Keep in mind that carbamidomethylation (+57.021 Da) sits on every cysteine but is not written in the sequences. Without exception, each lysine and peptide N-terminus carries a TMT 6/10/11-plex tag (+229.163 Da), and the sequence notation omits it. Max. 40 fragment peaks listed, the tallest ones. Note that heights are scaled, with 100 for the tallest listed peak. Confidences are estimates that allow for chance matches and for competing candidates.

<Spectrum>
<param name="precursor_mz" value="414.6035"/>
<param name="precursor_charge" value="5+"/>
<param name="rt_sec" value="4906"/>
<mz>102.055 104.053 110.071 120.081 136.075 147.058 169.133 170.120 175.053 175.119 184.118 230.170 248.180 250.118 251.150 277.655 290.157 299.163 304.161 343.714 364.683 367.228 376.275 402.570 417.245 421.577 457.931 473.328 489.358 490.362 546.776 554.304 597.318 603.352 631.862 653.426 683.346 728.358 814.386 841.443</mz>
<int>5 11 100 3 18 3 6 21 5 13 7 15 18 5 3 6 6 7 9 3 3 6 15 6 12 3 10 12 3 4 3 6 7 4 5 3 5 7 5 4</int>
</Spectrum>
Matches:
1) HTEMIHNYMEHLER (very strong)
Chemical formula: C86[13C]4H138N25[15N]O26S2
Calculated mass: 2067.9822 Da
Error: -0.5 ppm
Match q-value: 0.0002
Organism: Mus musculus
Residues the ladder does not order: T2-E3, H6-N7
Fragment annotation: immonium H at 110.07, immonium Y at 136.08, whole tag at 230.17, y1 at 175.12, y3 at 417.25, immonium M at 104.05, y2 at 304.16, b4 at 728.36, b3 at 597.32, b1^2 at 184.12, b3^2 at 299.16, y4 at 554.30, b1 at 367.23, y4^2 at 277.66, b3-18^2 at 290.16, y5 at 683.35, y6 at 814.39, immonium E at 102.06, b5 at 841.44, b7^2 at 546.78, internal IH at 251.15, b4^2 at 364.68

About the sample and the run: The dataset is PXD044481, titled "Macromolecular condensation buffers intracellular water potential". Organism of origin: Mus musculus. Experimental condition: material: primary lung fibroblasts; tmt channels: control, hypoosmotic, hyperosmotic, low temperature, high temperature (duplicates) mixed in one run. Protease used: trypsin. The instrument was Q Exactive, and the fragmentation method was HCD.